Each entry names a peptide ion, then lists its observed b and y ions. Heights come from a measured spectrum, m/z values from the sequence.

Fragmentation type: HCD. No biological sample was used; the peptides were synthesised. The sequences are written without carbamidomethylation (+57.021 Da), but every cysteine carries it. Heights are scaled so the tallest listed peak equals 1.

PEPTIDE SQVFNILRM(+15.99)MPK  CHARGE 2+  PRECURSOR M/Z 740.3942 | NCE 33
peak(216.0979, 1.00) (b2)
peak(244.1656, 0.65) (y2)
peak(315.1663, 0.37) (b3)
peak(1165.6221, 0.21) (y9)
peak(1236.6228, 0.21) (b10)
peak(791.4266, 0.17) (y6)
peak(1018.5536, 0.16) (y8)
peak(632.8489, 0.14) (y10²⁺)
peak(678.3426, 0.11) (y5)
peak(583.3146, 0.10) (y9²⁺)
peak(553.2948, 0.09) (b9²⁺)
peak(1264.6904, 0.09) (y10)
peak(479.7771, 0.09) (b8²⁺)
peak(147.1128, 0.08) (y1)
peak(904.5107, 0.07) (y7)
peak(958.5469, 0.06) (b8)
peak(689.3617, 0.06) (b6)
peak(375.2061, 0.06) (y3)
peak(1105.5823, 0.06) (b9)
peak(462.2347, 0.05) (b4)
peak(576.2776, 0.04) (b5)
peak(696.8782, 0.03) (y11²⁺)
peak(509.7805, 0.03) (y8²⁺)
peak(522.2415, 0.03) (y4)
peak(802.4457, 0.01) (b7)

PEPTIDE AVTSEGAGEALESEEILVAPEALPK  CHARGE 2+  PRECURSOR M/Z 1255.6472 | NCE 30
peak(654.3821, 1.00) (y6)
peak(725.4192, 0.91) (y7)
peak(244.1656, 0.41) (y2)
peak(937.5717, 0.31) (y9)
peak(824.4876, 0.25) (y8)
peak(1395.7729, 0.20) (y13)
peak(1524.8156, 0.15) (y14)
peak(873.3948, 0.13) (b10)
peak(802.3577, 0.12) (b9)
peak(1050.6558, 0.11) (y10)
peak(616.2937, 0.11) (b7)
peak(428.2867, 0.10) (y4)
peak(1179.6984, 0.10) (y11)
peak(357.2496, 0.09) (y3)
peak(1308.7410, 0.08) (y12)
peak(986.4789, 0.07) (b11)
peak(171.1128, 0.07) (b2)
peak(545.2566, 0.07) (b6)
peak(1637.8997, 0.07) (y15)
peak(272.1605, 0.06) (b3)
peak(1708.9368, 0.06) (y16)
peak(1115.5215, 0.05) (b12)
peak(673.3151, 0.05) (b8)
peak(1460.6387, 0.03) (b15)
peak(147.1128, 0.03) (y1)
peak(1895.0009, 0.03) (y18)
peak(488.2351, 0.03) (b5)
peak(557.3293, 0.02) (y5)
peak(1170.5945, 0.01) (y23²⁺)
peak(359.1925, 0.01) (b4)

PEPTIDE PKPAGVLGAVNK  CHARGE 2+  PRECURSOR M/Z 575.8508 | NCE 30
peak(925.5466, 1.00) (y10)
peak(226.1550, 0.45) (b2)
peak(463.2769, 0.38) (y10²⁺)
peak(757.4567, 0.11) (y8)
peak(527.3244, 0.10) (y11²⁺)
peak(601.3668, 0.08) (y6)
peak(488.2827, 0.07) (y5)
peak(147.1128, 0.06) (y1)
peak(828.4938, 0.06) (y9)
peak(261.1557, 0.04) (y2)
peak(890.5458, 0.03) (b10)
peak(700.4352, 0.01) (y7)
peak(550.3348, 0.01) (b6)
peak(360.2242, 0.01) (y3)
peak(431.2613, 0.01) (y4)

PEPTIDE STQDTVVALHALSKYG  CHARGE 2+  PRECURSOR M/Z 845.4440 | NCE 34
peak(1058.5994, 1.00) (y10)
peak(775.4097, 0.92) (y7)
peak(959.5309, 0.82) (y9)
peak(533.2202, 0.52) (b5)
peak(1373.7423, 0.51) (y13)
peak(189.0870, 0.51) (b2)
peak(367.1976, 0.47) (y3)
peak(1157.6677, 0.46) (y11)
peak(638.3508, 0.44) (y6)
peak(239.1026, 0.44) (y2)
peak(567.3137, 0.42) (y5)
peak(888.4938, 0.41) (y8)
peak(432.1725, 0.38) (b4)
peak(454.2296, 0.38) (y4)
peak(1258.7155, 0.33) (y12)
peak(1123.5742, 0.25) (b11)
peak(1052.5371, 0.21) (b10)

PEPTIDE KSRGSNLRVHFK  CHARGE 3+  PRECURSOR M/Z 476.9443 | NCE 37
peak(568.3258, 1.00) (b10²⁺)
peak(147.1128, 0.74) (y1)
peak(650.8653, 0.54) (y11²⁺)
peak(450.2621, 0.48) (b8²⁺)
peak(294.1812, 0.25) (y2)
peak(641.8600, 0.15) (b11²⁺)
peak(499.7963, 0.15) (b9²⁺)
peak(743.4158, 0.10) (b7)
peak(372.2354, 0.09) (b3)
peak(998.5854, 0.07) (b9)
peak(529.2987, 0.06) (y9²⁺)
peak(630.3318, 0.06) (b6)

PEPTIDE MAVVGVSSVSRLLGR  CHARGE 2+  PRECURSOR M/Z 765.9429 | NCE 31
peak(302.1533, 1.00) (b3)
peak(203.0849, 0.76) (b2)
peak(175.1190, 0.55) (y1)
peak(974.5742, 0.35) (y9)
peak(664.9041, 0.34) (y13²⁺)
peak(1130.6641, 0.34) (y11)
peak(615.3699, 0.34) (y12²⁺)
peak(458.2432, 0.33) (b5)
peak(1356.7667, 0.30) (b14)
peak(401.2217, 0.20) (b4)
peak(232.1404, 0.15) (y2)
peak(1299.7454, 0.15) (b13)
peak(458.3085, 0.14) (y4)
peak(1229.7324, 0.13) (y12)
peak(700.4226, 0.12) (y14²⁺)
peak(345.2245, 0.11) (y3)
peak(565.8356, 0.11) (y11²⁺)
peak(557.3116, 0.11) (b6)
peak(1186.6613, 0.08) (b12)
peak(917.4761, 0.07) (b10)
peak(887.5421, 0.06) (y8)
peak(487.7907, 0.05) (y9²⁺)
peak(444.2747, 0.04) (y8²⁺)

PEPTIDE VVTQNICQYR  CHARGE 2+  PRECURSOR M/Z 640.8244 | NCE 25
peak(541.7560, 1.00) (y8²⁺)
peak(1082.5048, 0.99) (y8)
peak(853.3985, 0.82) (y6)
peak(626.2715, 0.69) (y4)
peak(199.1441, 0.49) (b2)
peak(542.2933, 0.43) (b5)
peak(739.3556, 0.29) (y5)
peak(981.4571, 0.27) (y7)
peak(175.1190, 0.21) (y1)
peak(491.2322, 0.21) (y7²⁺)
peak(466.2408, 0.13) (y3)
peak(338.1823, 0.09) (y2)
peak(428.2504, 0.07) (b4)
peak(655.3774, 0.06) (b6)
peak(300.1918, 0.06) (b3)